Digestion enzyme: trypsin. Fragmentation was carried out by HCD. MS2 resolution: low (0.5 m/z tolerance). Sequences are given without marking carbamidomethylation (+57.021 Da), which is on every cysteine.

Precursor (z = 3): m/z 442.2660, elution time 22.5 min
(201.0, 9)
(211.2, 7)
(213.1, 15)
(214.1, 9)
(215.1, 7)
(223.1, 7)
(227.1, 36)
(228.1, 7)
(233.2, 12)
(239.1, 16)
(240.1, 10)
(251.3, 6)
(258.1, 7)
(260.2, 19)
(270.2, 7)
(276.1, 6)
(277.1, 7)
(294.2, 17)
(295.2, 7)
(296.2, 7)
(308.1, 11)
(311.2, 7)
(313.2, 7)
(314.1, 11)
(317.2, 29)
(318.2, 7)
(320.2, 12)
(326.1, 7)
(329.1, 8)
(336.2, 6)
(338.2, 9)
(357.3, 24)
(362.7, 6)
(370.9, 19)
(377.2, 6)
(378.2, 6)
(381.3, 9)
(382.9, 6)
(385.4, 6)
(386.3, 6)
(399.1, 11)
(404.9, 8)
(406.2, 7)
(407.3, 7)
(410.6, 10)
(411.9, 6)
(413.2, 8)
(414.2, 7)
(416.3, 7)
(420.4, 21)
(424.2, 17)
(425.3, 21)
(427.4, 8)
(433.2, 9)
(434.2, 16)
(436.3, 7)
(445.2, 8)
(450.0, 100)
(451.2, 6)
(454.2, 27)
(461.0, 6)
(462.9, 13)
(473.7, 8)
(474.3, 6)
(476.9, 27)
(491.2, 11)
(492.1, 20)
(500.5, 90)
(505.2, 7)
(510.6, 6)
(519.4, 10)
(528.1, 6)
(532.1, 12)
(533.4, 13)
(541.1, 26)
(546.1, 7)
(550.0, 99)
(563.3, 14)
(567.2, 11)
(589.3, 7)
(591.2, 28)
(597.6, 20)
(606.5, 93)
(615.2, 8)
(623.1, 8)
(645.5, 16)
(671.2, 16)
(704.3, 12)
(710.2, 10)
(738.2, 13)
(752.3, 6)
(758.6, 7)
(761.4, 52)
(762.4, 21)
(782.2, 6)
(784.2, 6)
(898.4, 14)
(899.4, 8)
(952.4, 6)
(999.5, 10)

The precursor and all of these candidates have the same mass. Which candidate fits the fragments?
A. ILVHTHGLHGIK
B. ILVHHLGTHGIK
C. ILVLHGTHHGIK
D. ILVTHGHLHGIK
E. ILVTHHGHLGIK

Option: D; peptide: ILVTHGHLHGIK.

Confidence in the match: 0.99
Annotated peaks:
260.2 → y2
317.2 → y3
454.2 → y4
567.2 → y5
704.3 → y6
761.4 → y7
381.3 → y7++
898.4 → y8
450.0 → y8++
999.5 → y9
500.5 → y9++
550.0 → y10++
606.5 → y11++
227.1 → b2
311.2 → b6++
533.4 → b10++
308.1 → b3-H2O
762.4 → y7 M+1
899.4 → y8 M+1